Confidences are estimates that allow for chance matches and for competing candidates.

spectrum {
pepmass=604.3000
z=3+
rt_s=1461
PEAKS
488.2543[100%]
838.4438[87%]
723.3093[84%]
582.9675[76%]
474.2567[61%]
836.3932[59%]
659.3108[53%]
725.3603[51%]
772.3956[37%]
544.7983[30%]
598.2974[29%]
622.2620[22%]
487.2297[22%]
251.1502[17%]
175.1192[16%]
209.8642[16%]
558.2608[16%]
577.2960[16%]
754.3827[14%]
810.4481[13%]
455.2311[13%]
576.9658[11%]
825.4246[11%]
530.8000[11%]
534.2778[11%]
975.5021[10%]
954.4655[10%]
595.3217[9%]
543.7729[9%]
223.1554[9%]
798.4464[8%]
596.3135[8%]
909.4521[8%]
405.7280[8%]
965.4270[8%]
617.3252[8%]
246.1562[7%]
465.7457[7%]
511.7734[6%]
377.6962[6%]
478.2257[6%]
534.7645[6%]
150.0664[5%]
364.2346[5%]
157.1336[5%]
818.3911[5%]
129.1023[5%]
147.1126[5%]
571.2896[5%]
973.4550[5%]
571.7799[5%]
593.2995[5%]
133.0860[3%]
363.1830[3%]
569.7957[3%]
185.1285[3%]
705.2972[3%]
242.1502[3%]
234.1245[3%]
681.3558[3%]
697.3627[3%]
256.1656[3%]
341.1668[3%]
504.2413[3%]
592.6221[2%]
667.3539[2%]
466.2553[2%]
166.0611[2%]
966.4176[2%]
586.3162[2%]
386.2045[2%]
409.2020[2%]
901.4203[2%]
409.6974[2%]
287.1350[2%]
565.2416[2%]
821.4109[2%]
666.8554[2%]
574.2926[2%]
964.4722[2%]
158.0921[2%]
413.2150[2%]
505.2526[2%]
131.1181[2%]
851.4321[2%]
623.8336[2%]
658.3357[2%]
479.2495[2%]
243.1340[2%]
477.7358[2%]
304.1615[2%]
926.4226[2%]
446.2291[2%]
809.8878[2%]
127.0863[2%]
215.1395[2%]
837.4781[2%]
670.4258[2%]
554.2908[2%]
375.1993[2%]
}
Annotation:
* 175.12 = y1 +R
* 304.16 = y2 +E
* 565.24 = y4 +NM[Oxidation]
* 622.26 = y5 +G
* 723.31 = y6 +T
* 836.39 = y7 +L
* 973.46 = y8 +H
* 487.23 = y8²⁺
* 543.77 = y9²⁺ +L
* 596.31 = b6
* 725.36 = b7 +E
* 363.18 = b7²⁺
* 838.44 = b8 +L
* 975.50 = b9 +H
* 488.25 = b9²⁺
* 544.80 = b10²⁺ +L
* 595.32 = b11²⁺ +T
* 623.83 = b12²⁺ +G
* 158.09 = y1-NH3
* 287.14 = y2-NH3
* 558.26 = y5-CH4SO
* 659.31 = y6-CH4SO
* 705.30 = y6-H2O
* 772.40 = y7-CH4SO
* 818.39 = y7-H2O
* 409.70 = y7-H2O²⁺
* 909.45 = y8-CH4SO
* 455.23 = y8-CH4SO²⁺
* 478.23 = y8-H2O²⁺
* 511.77 = y9-CH4SO²⁺
* 534.76 = y9-H2O²⁺
* 821.41 = b8-NH3
* 479.25 = b9-H2O²⁺
* 586.32 = b11-H2O²⁺
* 809.89 = b15-H2O²⁺
* 127.09 = a2
* 697.36 = a7
* 810.45 = a8
* 582.97 = prec-CH4SO³⁺
* 598.30 = prec-H2O³⁺
* 215.14 = int LT
* 223.16 = int LH-CO
* 243.13 = int EL
* 251.15 = int LH
* 364.23 = int LHL
* 386.20 = int LTGN
Top hit: GPGREVELHLTGNM[Oxidation]ER
ID confidence: 0.99
Chemical formula: C74H123N25O26S
Calculated monoisotopic mass: 1809.8792 Da
Precursor error: -0.6 ppm
Bonds covered: 9 of 15
Taxon: Cupriavidus necator
Measured neutral mass: 1809.878 Da

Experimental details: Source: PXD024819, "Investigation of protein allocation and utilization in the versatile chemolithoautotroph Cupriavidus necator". The specimen is from Cupriavidus necator H16. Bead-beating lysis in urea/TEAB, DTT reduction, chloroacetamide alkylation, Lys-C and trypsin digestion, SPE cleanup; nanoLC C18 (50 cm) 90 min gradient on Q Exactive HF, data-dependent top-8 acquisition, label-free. Conditions of this sample: strain: H16 (DSM 428); genome: GCA_000009285.2; material: whole cells; setting: chemostat steady state; medium: minimal medium, ammonium limitation (fructose carbon source); dilution rate: 0.20 per hour. Cleavage enzyme: trypsin. MS2 spectra: HCD, acquired on Q Exactive HF.